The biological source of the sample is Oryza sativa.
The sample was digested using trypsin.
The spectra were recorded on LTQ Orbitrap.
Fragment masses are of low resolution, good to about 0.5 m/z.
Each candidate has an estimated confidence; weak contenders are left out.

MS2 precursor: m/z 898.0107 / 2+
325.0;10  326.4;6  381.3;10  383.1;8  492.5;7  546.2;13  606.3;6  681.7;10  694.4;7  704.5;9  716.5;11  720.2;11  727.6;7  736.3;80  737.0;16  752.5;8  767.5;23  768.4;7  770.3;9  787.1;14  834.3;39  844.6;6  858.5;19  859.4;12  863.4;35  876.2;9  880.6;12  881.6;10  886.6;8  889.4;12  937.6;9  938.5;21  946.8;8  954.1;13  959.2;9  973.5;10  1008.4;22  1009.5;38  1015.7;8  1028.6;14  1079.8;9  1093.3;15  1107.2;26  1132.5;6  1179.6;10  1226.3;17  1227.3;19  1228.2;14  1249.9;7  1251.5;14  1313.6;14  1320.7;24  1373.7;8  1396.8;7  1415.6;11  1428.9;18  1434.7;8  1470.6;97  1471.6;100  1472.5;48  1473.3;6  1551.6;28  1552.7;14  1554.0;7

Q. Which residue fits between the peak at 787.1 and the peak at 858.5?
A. The match is alanine (A): gap 71.4, residue mass 71.0.

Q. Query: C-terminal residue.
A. Lysine, symbol K.

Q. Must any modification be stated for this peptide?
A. Nope.

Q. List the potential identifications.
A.
1) AGPVPFFAAGISSVLHPK, high, 99%

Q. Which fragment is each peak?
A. 325.0 [b4], 736.3 [y14²⁺], 767.5 [y7], 768.4 [y7 M+1], 787.1 [b8], 834.3 [y16²⁺], 858.5 [b9], 859.4 [b9 M+1], 863.4 [y8-NH3], 937.6 [y9], 1008.4 [y10], 1028.6 [b11], 1226.3 [y12], 1373.7 [y13], 1396.8 [b15-H2O], 1470.6 [y14], 1471.6 [y14 M+1], 1551.6 [b16], 1552.7 [b16 M+1]

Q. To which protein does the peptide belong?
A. Oxygen-dependent coproporphyrinogen-III oxidase, chloroplastic (CPX, Q7XPL2), residues 174 to 191; number of other genes with the same peptide: 2.